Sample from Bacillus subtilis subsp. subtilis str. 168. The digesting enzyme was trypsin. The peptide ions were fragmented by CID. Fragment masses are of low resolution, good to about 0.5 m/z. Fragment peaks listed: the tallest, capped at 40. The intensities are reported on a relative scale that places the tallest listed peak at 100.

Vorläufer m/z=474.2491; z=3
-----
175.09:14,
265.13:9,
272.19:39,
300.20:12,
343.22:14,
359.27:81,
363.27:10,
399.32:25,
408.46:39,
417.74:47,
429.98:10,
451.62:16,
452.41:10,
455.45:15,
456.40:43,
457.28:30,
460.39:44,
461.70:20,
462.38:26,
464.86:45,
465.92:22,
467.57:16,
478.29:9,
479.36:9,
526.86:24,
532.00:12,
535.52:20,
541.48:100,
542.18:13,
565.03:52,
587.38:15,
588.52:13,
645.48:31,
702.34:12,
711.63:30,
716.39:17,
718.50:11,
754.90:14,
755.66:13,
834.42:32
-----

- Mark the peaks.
  175.09 is y1, 359.27 is y3, 587.38 is y5, 702.34 is y6, 565.03 is y10++, 834.42 is b7, 417.74 is b7++, 532.00 is b9++, 265.13 is a2

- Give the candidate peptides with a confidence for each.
    YEKIANDIDAIR, 0.99

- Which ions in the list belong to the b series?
  b7 and b9.